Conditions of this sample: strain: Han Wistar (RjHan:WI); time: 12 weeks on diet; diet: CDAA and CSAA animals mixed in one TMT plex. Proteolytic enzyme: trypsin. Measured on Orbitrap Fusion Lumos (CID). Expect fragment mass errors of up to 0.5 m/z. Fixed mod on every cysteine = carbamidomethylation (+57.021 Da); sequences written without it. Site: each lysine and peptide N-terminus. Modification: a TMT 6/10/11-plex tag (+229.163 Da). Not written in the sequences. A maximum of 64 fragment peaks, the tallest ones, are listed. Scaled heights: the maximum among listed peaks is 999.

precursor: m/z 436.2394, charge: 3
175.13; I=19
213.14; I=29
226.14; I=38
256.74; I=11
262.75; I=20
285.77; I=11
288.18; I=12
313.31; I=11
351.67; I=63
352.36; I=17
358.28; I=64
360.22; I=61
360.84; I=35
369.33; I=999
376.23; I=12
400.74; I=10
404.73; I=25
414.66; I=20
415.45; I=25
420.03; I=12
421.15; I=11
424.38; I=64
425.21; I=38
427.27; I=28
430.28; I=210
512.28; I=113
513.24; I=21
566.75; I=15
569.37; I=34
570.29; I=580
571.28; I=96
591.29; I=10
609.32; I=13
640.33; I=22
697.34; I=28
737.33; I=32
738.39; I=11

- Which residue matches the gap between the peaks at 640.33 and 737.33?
  For a gap of 97.00, the match is proline (P), with residue mass 97.05.

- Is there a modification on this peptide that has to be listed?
  No reportable modification.

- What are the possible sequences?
  QPDPQSHLR
ID confidence: 99%

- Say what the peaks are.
  213.14	y3++
512.28	y4
640.33	y5
737.33	y6
369.33	y6++
358.28	b1
570.29	b3
360.22	y6-H2O++
427.27	a2
430.28	precursor-H2O+++
513.24	y4 M+1
571.28	b3 M+1
738.39	y6 M+1

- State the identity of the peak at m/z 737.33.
  At m/z 737.33: y6, corresponding to the last 6 residues (PQSHLR), charge 1+.

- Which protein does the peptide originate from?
  Calpastatin (Cast, P27321), residues 339 to 347.